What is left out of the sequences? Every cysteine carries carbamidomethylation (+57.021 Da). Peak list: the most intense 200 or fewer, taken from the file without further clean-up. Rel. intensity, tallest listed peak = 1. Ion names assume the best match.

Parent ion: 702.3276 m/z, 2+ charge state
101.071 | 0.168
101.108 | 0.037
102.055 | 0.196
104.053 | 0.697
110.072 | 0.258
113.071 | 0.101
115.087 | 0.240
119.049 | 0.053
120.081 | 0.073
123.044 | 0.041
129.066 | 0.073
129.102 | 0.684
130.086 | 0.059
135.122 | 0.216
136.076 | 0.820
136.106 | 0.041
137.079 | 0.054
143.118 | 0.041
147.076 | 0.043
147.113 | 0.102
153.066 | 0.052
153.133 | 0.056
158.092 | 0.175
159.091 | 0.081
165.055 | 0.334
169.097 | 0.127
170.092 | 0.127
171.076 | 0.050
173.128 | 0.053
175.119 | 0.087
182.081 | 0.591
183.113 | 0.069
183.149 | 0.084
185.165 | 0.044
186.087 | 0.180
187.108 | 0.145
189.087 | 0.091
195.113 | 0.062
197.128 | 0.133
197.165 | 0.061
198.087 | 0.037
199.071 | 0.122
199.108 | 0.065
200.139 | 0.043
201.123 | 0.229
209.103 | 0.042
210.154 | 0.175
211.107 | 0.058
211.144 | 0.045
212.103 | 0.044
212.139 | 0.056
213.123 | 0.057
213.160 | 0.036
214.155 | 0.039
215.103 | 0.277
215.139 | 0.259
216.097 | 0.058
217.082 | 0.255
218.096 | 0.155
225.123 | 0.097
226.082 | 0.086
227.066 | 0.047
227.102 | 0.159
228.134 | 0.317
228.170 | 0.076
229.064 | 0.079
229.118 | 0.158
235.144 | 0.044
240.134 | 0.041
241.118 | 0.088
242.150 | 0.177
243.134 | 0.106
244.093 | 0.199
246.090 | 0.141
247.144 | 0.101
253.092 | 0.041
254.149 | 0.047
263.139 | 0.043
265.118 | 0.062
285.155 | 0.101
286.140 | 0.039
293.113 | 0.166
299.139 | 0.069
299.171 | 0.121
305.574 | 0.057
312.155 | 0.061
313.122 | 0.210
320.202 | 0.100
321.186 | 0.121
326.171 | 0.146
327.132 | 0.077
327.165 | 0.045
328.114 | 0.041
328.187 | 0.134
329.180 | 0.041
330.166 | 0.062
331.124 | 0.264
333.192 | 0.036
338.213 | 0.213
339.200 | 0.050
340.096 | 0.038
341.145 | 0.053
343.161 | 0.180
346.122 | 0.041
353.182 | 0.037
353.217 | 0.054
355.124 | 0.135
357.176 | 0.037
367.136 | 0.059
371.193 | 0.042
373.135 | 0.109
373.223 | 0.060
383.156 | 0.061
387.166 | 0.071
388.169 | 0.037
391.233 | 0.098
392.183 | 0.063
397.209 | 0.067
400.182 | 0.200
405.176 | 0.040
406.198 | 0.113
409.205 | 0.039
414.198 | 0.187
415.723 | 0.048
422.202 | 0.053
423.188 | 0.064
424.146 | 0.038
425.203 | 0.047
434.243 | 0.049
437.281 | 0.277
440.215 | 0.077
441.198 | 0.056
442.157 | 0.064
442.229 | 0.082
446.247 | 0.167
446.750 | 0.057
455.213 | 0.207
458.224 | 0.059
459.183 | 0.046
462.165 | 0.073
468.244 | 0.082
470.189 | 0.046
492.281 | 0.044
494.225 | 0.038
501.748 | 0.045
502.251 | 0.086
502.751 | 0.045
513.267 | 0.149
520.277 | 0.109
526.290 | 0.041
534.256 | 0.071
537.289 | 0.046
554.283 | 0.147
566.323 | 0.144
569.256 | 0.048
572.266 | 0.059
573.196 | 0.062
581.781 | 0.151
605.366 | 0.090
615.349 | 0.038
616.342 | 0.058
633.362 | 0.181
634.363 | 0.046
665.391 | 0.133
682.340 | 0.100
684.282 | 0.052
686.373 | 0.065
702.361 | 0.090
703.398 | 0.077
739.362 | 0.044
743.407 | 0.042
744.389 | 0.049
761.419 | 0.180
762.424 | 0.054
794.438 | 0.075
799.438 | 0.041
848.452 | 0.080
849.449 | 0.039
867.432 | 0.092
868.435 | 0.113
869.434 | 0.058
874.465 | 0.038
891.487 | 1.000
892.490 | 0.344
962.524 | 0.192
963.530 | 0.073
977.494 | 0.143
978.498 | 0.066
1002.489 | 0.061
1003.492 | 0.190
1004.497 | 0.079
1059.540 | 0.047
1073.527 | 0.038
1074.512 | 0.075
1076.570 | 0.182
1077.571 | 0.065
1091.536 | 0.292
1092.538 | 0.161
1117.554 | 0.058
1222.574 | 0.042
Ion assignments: 136.076 imm Y, 104.053 imm M, 182.081 y1, 1091.536 b9, 331.124 int SEN, 313.122 y2, 102.055 imm E, 633.362 b5, 761.419 b6, 101.071 imm Q, 1092.538 b9 iso1, 977.494 b8, 406.198 int YEL, 520.277 b4, 391.233 b3, 605.366 a5, 848.452 b7, 228.170 b2, 1074.512 b9-NH3, 462.165 int SENM, 534.256 int YELQ, 978.498 b8 iso1, 392.183 int VYE, 373.223 b3-H2O, 458.224 int ELQS, 762.424 b6 iso1, 137.079 imm Y iso1, 744.389 b6-NH3, 415.723 b7-H2O++, 634.363 b5 iso1, 459.183 int QSEN, 211.144 b2-NH3, 492.281 a4, 371.193 int ELQ, 743.407 b6-H2O, 1222.574 b10, 329.180 int LQS, 849.449 b7 iso1, 615.349 b5-H2O, 1073.527 b9-H2O, 101.108 a1, 353.182 int ELQ-H2O
Peptide matches: {"KVYELQSENMY": 0.98}
Formula: C62H94N14O21S
Monoisotopic mass: 1402.6439 Da
Explained intensity: 25%
From protein: Nebulin (Neb, A0A571BF58)
Location: 2397-2407
Peptide ends: one end was not made by the enzyme
Residues whose order the peaks leave open: K1-V2

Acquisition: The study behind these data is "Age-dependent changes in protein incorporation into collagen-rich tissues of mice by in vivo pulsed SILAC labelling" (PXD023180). The sample was taken from Mus musculus. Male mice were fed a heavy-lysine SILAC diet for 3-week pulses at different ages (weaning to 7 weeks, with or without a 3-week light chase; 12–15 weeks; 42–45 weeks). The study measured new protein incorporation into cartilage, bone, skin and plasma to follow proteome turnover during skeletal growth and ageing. Experimental condition: treatment: pulsed SILAC heavy lysine diet. The digesting enzyme was trypsin. The fragments were produced by HCD.